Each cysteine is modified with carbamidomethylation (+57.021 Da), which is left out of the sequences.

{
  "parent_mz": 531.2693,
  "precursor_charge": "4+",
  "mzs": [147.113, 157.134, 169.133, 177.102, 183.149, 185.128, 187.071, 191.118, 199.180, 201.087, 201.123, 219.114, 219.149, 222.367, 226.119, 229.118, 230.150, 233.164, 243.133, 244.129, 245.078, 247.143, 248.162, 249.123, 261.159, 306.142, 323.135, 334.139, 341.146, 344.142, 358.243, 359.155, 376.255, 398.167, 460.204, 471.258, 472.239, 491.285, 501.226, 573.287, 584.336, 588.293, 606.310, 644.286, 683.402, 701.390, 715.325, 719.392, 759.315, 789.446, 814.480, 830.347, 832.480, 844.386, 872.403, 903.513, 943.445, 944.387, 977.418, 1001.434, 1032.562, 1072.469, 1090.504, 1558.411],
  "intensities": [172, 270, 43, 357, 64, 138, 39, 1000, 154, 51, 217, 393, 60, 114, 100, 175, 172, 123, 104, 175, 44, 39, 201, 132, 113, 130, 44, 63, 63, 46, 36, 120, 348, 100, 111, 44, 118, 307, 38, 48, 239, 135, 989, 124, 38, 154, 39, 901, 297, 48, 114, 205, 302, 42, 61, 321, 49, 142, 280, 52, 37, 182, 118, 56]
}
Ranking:
#1 FADGDKVEDIEALIDDKTK	99%
Elemental formula: C92H148N22O35
Precursor mass error: +0.2 ppm
Share of listed intensity explained: 71%
Bonds covered: 12 of 18
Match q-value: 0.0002
Protein match: O-acetylhomoserine aminocarboxypropyltransferase (BJF96_g5027, A0A2J8F474)
Taxon: Verticillium dahliae
Precursor neutral mass: 2121.048 Da
Peak annotations:
y1: 147.113
y2: 248.162
y3: 376.255
y4: 491.285
y5: 606.310
y6: 719.392
y7: 832.480
y8: 903.513
y9: 1032.562
b2: 219.114
b3: 334.139
b9: 977.418
b10: 1090.504
y2-H2O: 230.150
y3-H2O: 358.243
y5-H2O: 588.293
y6-H2O: 701.390
y7-H2O: 814.480
b8-H2O: 844.386
a2: 191.118
a3: 306.142
internal AL-CO: 157.134
internal AL: 185.128
internal AD: 187.071
internal EA: 201.087
internal VE-CO: 201.123
internal VE: 229.118
internal IE: 243.133
internal DK: 244.129
internal ED: 245.078
internal VED: 344.142
internal DDK: 359.155
internal DDKT: 460.204
internal DKVE: 472.239

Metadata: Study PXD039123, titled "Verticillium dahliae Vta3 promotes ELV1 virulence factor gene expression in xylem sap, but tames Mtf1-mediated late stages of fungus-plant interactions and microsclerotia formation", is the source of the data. Organism: Verticillium dahliae JR2. The study examines how the transcription factor Vta3 of the tomato wilt fungus Verticillium dahliae controls virulence genes and the regulator Mtf1. For proteomics, GFP-Trap pull-downs from the wild type, a free-GFP strain and a Vta3-GFP strain tested whether Mtf1 co-purifies with Vta3. Mycelium grown 5 days in potato dextrose medium; protein extraction, GFP-Trap agarose pull-down, chloroform-methanol extraction, trypsin digest with RapiGest, StageTip cleanup; nanoLC-MS/MS on Q Exactive HF (HCD), MaxQuant/Perseus label-free analysis. The sample: strain: JR2; material: mycelium; medium: potato dextrose medium; time: 5 days growth; extract: GFP-Trap pull-down eluate. Peptides were generated by digestion with trypsin. Instrument for these spectra: Q Exactive HF. Fragment m/z values are singly charged equivalents where a charge could be assigned, and as recorded otherwise.